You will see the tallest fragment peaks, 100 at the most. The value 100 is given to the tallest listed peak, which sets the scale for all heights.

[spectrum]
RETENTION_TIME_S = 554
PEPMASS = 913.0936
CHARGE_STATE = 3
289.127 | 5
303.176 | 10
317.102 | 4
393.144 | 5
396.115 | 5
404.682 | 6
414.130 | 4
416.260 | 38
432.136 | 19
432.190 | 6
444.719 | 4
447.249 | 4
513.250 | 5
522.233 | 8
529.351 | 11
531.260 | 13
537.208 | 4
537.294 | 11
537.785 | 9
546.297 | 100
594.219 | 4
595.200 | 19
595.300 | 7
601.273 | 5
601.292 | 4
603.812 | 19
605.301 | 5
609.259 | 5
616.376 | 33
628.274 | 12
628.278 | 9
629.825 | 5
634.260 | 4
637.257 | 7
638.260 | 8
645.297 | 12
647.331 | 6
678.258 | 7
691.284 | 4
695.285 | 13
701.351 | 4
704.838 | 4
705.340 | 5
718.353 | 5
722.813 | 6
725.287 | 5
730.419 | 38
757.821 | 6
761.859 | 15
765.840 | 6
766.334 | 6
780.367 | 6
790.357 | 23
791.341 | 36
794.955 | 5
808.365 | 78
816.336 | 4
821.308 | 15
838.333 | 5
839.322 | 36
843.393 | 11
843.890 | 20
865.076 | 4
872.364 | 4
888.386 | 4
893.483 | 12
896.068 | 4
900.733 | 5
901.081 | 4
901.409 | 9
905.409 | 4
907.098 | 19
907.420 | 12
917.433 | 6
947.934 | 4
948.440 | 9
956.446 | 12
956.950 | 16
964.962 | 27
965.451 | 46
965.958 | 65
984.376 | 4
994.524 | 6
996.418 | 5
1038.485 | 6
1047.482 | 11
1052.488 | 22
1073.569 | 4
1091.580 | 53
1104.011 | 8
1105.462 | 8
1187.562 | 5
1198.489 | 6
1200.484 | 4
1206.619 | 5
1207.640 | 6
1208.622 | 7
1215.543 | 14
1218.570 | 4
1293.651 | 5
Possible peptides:
- IGTC[Carbamidomethyl]VNYPFYNN[Deamidated]SDPTYNSILQR (75%)
- IGTC[Carbamidomethyl]VNYPFYN[Deamidated]NSDPTYNSILQR (20%)
Too few site-determining ions to place the modification firmly.
Protein: Endo-1,4-beta-xylanase Z (xynZ, P10478) | Location: 529-551 | Species: Acetivibrio thermocellus | Observed mass: 2736.259 Da
Fragment assignments (top candidate):
- y2 +QR, 303.176
- y3 +L, 416.260
- y4 +I, 529.351
- y5 +S, 616.376
- y6 +N, 730.419
- y7 +Y, 893.483
- y7^2+, 447.249
- y8 +T, 994.524
- y9 +P, 1091.580
- y9^2+, 546.297
- y10 +D, 1206.619
- y10^2+, 603.812
- y11 +S, 1293.651
- y11^2+, 647.331
- y12^2+ +N[Deamidated], 704.838
- y13^2+ +N, 761.859
- y14^2+ +Y, 843.393
- y16^2+ +PF, 965.451
- y18^2+ +NY, 1104.011
- b4, 432.190
- b5 +V, 531.260
- b6 +N, 645.297
- b7 +Y, 808.365
- b8 +P, 905.409
- b9 +F, 1052.488
- b10 +Y, 1215.543
- y9-18, 1073.569
- y9-18^2+, 537.294
- y9-17^2+, 537.785
- y10-17^2+, 595.300
- y16-18^2+, 956.446
- y16-17^2+, 956.950
- y17-17^2+, 1038.485
- b5-18, 513.250
- b6-17, 628.274
- b7-18, 790.357
- b7-17, 791.341
- b8-17, 888.386
- a7, 780.367
- p-18^3+, 907.098
- p-17^3+, 907.420
- int(NN[Deamidated]SD), 432.136
- int(NYPF), 522.233
- int(C[Carbamidomethyl]VNY), 537.208
- int(PFYNN[Deamidated]), 637.257
- y12^2+ iso1, 705.340
- y14^2+ iso1, 843.890
- y16^2+ iso1, 965.958

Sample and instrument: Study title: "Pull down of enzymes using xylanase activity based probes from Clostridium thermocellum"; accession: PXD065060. Sample species: Acetivibrio thermocellus DSM 2360. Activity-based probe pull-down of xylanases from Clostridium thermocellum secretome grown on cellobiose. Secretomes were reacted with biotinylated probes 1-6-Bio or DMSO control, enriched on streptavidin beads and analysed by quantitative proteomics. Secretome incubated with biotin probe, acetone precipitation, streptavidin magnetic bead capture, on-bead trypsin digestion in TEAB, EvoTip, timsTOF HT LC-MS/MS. Conditions of this sample: strain: DSM 2360; material: secretome; medium: MTC medium with cellobiose. Proteolytic enzyme: trypsin. What were the spectra measured on? timsTOF HT.